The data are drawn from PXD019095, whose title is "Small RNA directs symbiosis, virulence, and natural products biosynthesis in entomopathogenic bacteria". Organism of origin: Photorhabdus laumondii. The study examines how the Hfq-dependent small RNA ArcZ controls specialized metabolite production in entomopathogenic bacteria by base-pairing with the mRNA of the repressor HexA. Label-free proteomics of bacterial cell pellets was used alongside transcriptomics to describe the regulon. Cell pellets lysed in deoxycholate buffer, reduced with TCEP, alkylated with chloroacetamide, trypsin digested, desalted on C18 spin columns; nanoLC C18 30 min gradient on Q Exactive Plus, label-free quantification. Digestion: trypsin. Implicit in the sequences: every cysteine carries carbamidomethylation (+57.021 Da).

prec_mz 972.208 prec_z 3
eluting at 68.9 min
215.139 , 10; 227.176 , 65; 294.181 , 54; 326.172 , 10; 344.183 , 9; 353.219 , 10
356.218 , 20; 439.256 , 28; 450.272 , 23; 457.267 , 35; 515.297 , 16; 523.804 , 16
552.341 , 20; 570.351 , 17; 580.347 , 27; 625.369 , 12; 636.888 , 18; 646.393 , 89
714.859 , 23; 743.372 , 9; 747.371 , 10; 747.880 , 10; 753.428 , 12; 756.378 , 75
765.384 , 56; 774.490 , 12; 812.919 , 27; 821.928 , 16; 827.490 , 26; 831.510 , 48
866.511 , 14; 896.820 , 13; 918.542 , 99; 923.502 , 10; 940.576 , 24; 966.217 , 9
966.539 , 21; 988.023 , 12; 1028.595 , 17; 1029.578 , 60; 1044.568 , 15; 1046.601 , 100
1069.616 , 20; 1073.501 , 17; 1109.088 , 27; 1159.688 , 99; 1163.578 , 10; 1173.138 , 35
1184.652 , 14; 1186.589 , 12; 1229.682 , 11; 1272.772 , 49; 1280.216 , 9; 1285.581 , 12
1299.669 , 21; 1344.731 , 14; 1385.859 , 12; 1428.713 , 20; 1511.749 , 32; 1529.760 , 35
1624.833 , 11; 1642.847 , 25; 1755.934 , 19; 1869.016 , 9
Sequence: IIETLKELEDDETLLIQSGKPVGVFK
Confidence in the match: confident, 99%
Modifications: none
Elemental formula: C132H220N30O43
Calculated monoisotopic mass: 2913.5951 Da
Share of listed intensity explained: 91%
Organism: Photorhabdus laumondii
Precursor neutral mass: 2913.602 Da
Fragment matches:
215.139 , 10 [int TL]; 227.176 , 65 [b2]; 294.181 , 54 [y2]; 326.172 , 10 [int IET-18]; 344.183 , 9 [int IET]; 353.219 , 10 [int PVGV]
356.218 , 20 [b3]; 439.256 , 28 [b4-18]; 450.272 , 23 [y4]; 457.267 , 35 [b4]; 515.297 , 16 [none]; 523.804 , 16 [y10^2]
552.341 , 20 [b5-18]; 570.351 , 17 [b5]; 580.347 , 27 [y11^2]; 625.369 , 12 [none]; 636.888 , 18 [y12^2]; 646.393 , 89 [y6]
714.859 , 23 [b12^2]; 743.372 , 9 [none]; 747.371 , 10 [none]; 747.880 , 10 [none]; 753.428 , 12 [none]; 756.378 , 75 [b13-18^2]
765.384 , 56 [b13^2]; 774.490 , 12 [y7]; 812.919 , 27 [b14-18^2]; 821.928 , 16 [b14^2]; 827.490 , 26 [b7]; 831.510 , 48 [y8]
866.511 , 14 [none]; 896.820 , 13 [y24^3]; 918.542 , 99 [y9]; 923.502 , 10 [y17^2]; 940.576 , 24 [b8]; 966.217 , 9 [none]
966.539 , 21 [precursor-17^3]; 988.023 , 12 [y18^2]; 1028.595 , 17 [y10-18]; 1029.578 , 60 [y10-17]; 1044.568 , 15 [y19^2]; 1046.601 , 100 [y10]
1069.616 , 20 [b9]; 1073.501 , 17 [none]; 1109.088 , 27 [y20^2]; 1159.688 , 99 [y11]; 1163.578 , 10 [none]; 1173.138 , 35 [y21^2]
1184.652 , 14 [b10]; 1186.589 , 12 [none]; 1229.682 , 11 [y22^2]; 1272.772 , 49 [y12]; 1280.216 , 9 [none]; 1285.581 , 12 [none]
1299.669 , 21 [b11]; 1344.731 , 14 [y24^2]; 1385.859 , 12 [y13]; 1428.713 , 20 [b12]; 1511.749 , 32 [b13-18]; 1529.760 , 35 [b13]
1624.833 , 11 [b14-18]; 1642.847 , 25 [b14]; 1755.934 , 19 [b15]; 1869.016 , 9 [b16]